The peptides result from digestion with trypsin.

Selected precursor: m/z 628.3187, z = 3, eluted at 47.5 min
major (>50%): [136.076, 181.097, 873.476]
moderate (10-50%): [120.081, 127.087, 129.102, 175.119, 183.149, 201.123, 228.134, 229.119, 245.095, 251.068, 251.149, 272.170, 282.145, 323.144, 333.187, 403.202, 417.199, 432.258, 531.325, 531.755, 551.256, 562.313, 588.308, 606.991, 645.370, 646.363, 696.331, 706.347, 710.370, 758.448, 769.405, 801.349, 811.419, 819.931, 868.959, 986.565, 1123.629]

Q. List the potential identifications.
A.
1. M(+15.99)PTTQGQHIDLNVVSAR: 99%

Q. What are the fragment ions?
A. 873.48 -> y_8, 181.10 -> b_2-CH4SO, 175.12 -> y_1, 645.37 -> y_6, 432.26 -> y_4, 986.57 -> y_9, 758.45 -> y_7, 333.19 -> y_3, 710.37 -> y_13-NH3 2+, 562.31 -> y_10 2+, 229.12 -> internal-ID, 769.41 -> y_14 2+, 201.12 -> internal-ID-CO, 245.10 -> b_2, 696.33 -> b_7-CH4SO, 531.33 -> y_5, 819.93 -> y_15 2+, 1123.63 -> y_10, 282.15 -> b_3-CH4SO, 228.13 -> internal-LN, 323.14 -> internal-GQH, 811.42 -> y_15-NH3 2+, 251.15 -> internal-HI

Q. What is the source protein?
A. Membrane protein (GCM10007049_26350, A0A918Q4Q4, Echinicola pacifica), residues 641 to 657.

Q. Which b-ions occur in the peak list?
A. b2.

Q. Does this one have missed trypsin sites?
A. No, none.